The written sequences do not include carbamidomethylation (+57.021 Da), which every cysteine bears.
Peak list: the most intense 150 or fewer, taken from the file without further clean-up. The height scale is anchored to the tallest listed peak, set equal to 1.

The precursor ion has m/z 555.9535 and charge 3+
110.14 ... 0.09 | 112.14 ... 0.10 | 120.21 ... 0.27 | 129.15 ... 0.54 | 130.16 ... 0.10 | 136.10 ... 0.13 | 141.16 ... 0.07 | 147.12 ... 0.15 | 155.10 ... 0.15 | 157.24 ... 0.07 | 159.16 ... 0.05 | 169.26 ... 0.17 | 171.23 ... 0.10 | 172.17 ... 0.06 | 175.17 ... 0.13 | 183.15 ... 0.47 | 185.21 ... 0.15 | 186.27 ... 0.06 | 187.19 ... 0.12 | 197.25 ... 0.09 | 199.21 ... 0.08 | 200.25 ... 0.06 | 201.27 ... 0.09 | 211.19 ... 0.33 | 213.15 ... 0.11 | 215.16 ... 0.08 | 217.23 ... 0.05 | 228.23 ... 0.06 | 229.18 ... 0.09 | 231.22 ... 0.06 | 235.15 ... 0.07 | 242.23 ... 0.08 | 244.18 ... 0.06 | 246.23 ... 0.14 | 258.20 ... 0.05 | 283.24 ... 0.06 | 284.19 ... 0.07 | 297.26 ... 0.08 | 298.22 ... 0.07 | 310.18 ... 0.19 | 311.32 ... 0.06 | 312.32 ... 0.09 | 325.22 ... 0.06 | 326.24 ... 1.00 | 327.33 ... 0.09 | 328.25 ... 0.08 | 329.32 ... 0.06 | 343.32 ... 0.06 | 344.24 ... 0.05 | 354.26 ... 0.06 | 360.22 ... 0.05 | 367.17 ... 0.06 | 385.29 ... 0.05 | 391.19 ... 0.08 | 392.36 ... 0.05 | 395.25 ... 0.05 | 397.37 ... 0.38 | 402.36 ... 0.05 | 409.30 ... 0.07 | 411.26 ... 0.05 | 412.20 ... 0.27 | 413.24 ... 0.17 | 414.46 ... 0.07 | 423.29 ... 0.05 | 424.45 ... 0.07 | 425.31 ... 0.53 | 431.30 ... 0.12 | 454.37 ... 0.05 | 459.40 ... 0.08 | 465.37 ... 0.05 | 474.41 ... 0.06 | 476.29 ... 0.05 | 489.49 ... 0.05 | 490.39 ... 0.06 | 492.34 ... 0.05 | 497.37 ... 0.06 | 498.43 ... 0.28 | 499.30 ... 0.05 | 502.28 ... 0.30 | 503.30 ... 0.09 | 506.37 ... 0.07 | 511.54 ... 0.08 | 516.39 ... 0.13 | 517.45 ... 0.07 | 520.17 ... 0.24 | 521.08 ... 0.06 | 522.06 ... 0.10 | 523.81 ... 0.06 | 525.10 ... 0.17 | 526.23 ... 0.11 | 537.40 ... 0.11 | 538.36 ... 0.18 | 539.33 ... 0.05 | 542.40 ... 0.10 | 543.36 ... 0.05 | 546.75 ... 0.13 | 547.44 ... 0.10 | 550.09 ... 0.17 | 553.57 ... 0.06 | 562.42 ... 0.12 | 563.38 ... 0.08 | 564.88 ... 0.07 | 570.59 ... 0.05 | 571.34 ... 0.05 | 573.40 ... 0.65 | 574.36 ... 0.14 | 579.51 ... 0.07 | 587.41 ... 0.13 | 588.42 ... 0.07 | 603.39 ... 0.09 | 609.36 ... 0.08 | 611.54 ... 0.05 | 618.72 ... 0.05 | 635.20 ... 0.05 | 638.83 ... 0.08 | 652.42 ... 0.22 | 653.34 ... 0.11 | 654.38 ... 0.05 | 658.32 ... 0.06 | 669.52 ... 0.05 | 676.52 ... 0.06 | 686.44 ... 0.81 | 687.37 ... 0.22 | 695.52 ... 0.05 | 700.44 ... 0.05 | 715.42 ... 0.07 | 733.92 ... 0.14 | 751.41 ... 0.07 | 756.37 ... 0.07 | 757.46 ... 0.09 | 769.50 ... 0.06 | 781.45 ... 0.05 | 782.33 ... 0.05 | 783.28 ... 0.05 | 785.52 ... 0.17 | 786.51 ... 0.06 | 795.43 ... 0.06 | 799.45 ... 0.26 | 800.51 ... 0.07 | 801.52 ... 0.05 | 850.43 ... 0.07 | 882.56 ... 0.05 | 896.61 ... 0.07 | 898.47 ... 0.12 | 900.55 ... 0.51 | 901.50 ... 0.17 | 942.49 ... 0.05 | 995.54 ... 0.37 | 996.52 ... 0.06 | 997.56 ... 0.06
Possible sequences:
- QADDLKPVFDQVYK [0.99]
Formula: C76H116N18O24; Monoisotopic mass: 1664.8410 Da; Precursor mass error: -1.4 ppm; Cleavages seen: 10 of 13; Measured neutral mass: 1664.839 Da; Residues whose order the peaks leave open: Q1-A2, D3-L5
Ions assigned: 147.12 -> y1 | 310.18 -> y2 | 409.30 -> y3 | 537.40 -> y4 | 652.42 -> y5 | 799.45 -> y6 | 898.47 -> y7 | 995.54 -> y8 | 498.43 -> y8^2 | 562.42 -> y9^2 | 733.92 -> y12^2 | 129.15 -> y1-H2O | 183.15 -> b2-NH3 | 412.20 -> b4-H2O | 425.31 -> b8-H2O^2 | 550.09 -> p-H2O^3 | 120.21 -> Imm-F | 136.10 -> Imm-Y | 800.51 -> y6 iso1

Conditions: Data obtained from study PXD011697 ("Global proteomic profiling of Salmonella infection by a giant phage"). The sample: organism: Salmonella enterica serovar Typhimurium; material: cells; medium: M9CA medium with glucose. Proteins were subjected to digestion with trypsin. The peptides were measured on Orbitrap Fusion Lumos. Fragment m/z values are accurate only to about 0.5.